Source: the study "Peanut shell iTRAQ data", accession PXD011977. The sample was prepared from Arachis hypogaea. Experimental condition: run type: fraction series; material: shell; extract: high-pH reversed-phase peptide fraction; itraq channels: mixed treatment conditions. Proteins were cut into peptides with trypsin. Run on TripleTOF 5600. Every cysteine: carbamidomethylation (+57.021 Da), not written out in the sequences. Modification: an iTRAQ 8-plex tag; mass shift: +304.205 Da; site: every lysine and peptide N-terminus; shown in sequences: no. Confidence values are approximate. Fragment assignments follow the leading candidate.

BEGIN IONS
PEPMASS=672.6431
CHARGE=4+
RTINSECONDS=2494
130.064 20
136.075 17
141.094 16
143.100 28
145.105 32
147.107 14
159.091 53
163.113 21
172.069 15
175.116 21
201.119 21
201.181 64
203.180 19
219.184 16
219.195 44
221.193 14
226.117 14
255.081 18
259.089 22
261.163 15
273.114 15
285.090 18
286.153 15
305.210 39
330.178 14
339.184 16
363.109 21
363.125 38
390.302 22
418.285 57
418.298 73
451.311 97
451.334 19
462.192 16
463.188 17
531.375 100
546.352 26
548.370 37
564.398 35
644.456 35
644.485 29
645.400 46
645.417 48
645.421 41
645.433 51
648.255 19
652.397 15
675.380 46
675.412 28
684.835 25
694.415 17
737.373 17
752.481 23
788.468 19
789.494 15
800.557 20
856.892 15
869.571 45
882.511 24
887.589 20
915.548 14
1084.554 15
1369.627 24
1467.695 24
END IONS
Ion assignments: 451.31 = y1; 548.37 = y2; 645.42 = y3; 915.55 = y6; 418.30 = b1; 531.38 = b2; 644.46 = b3; 800.56 = b5; 887.59 = b6; 869.57 = b6-18; 390.30 = a1; 305.21 = whole tag
Leading candidate: LIIVGSITGNTNTLAGNVPPK (good, 90%)
Mods: only the fixed ones | Chemical formula: C106[13C]14H207N31[15N]2O35 | Precursor error: -15.2 ppm | Intensity explained: 30% | Source protein: NADPH-protochlorophyllide oxidoreductase (Ahy_A08g040226, A0A445BZ81) | Position in protein: 221-241 | Taxon: Arachis hypogaea | Precursor neutral mass: 2686.543 Da